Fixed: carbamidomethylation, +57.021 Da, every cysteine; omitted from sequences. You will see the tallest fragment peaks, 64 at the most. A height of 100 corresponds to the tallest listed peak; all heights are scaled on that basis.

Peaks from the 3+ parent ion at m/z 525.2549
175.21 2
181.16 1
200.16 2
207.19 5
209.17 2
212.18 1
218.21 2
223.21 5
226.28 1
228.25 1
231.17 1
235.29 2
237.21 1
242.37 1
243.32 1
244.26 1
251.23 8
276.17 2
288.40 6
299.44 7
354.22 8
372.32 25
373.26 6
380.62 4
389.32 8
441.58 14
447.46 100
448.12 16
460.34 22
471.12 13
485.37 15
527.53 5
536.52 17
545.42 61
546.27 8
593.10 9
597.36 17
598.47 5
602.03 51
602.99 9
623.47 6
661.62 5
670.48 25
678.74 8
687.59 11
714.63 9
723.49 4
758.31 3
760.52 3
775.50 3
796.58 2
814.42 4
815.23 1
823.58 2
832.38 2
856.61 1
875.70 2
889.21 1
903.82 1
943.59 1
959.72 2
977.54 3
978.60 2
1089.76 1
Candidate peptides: {"YAHLGTGNYHAGNAK": "99%"}
Mods: none
Monoisotopic mass: 1572.7433 Da
Mass error: -0.3 ppm
Matched intensity: 61%
Bond coverage: 8 of 14
Order not fixed by the main ion series: Y1-A2, G5-N8, G12-A14
Ion assignments:
175.21 2 unknown
181.16 1 unknown
200.16 2 unknown
207.19 5 a2
209.17 2 unknown
212.18 1 unknown
218.21 2 unknown
223.21 5 unknown
226.28 1 unknown
228.25 1 unknown
231.17 1 unknown
235.29 2 b2
237.21 1 unknown
242.37 1 unknown
243.32 1 unknown
244.26 1 unknown
251.23 8 unknown
276.17 2 unknown
288.40 6 unknown
299.44 7 y6++
354.22 8 b3-H2O
372.32 25 unknown
373.26 6 unknown
380.62 4 unknown
389.32 8 y4
441.58 14 unknown
447.46 100 y13+++
448.12 16 unknown
460.34 22 y5
471.12 13 unknown
485.37 15 b4
527.53 5 unknown
536.52 17 y11-H2O++
545.42 61 y11++
546.27 8 unknown
593.10 9 y12-H2O++ or b11++
597.36 17 y6
598.47 5 y6 iso1
602.03 51 y12++
602.99 9 unknown
623.47 6 unknown
661.62 5 unknown
670.48 25 unknown
678.74 8 unknown
687.59 11 unknown
714.63 9 b14++
723.49 4 unknown
758.31 3 unknown
760.52 3 y7
775.50 3 unknown
796.58 2 unknown
814.42 4 b8
815.23 1 b8 iso1
823.58 2 unknown
832.38 2 unknown
856.61 1 unknown
875.70 2 unknown
889.21 1 unknown
903.82 1 unknown
943.59 1 unknown
959.72 2 unknown
977.54 3 b9
978.60 2 b9 iso1
1089.76 1 unknown

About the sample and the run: Protease for the digest: trypsin. The spectra were recorded on LTQ Orbitrap Velos. Fragment masses are of low resolution, good to about 0.5 m/z.